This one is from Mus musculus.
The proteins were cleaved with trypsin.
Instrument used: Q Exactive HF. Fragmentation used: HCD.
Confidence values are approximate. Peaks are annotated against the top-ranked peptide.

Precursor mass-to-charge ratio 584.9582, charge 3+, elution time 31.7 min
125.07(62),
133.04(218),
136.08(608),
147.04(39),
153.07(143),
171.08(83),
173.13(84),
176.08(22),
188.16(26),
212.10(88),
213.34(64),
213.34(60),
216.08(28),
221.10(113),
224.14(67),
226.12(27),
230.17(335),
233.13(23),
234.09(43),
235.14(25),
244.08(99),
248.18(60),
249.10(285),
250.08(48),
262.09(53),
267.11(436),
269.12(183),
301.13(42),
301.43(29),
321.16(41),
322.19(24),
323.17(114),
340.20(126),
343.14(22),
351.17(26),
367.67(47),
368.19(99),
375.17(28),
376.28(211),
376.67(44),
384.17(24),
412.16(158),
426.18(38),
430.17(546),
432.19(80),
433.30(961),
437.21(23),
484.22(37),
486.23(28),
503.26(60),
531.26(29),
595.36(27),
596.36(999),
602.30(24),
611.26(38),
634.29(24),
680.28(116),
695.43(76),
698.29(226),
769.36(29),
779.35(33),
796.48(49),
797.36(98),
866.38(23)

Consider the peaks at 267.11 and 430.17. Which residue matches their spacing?
The separation is 163.06, consistent with tyrosine (Y) at residue mass 163.06.

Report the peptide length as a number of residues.
It contains 13 residues.

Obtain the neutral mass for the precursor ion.
1751.853 Da [(m/z − 1.00728) × 3].

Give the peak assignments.
376.28 y1+ +K(+229.16); 433.30 y2+ +G; 596.36 y3+ +Y; 695.43 y4+ +V; 796.48 y5+ +T; 267.11 b2+ +EH; 430.17 b3+ +Y; 698.29 b6+ +PNG; 797.36 b7+ +V; 249.10 b2-H2O+; 412.16 b3-H2O+; 680.28 b6-H2O+; 779.35 b7-H2O+; 769.36 a7+; 212.10 internal PN; 234.09 internal C(+57.02)T-CO; 244.08 internal C(+57.02)T-H2O; 262.09 internal C(+57.02)T; 269.12 internal PNG; 301.13 internal HY; 368.19 internal PNGV; 375.17 internal YPN; 432.19 internal YPNG; 133.04 immonium C(cam); 136.08 immonium Y; 230.17 intact tag

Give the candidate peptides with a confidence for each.
EHYPNGVC(+57.02)TVYGK(+229.16)
Probability: 99%
Not ruled out: none close

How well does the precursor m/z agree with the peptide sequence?
The expected m/z is 584.9574, making the error +1.4 ppm.

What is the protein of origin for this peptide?
F-actin-capping protein subunit alpha-2 (Capza2, P47754), residues 134 to 146.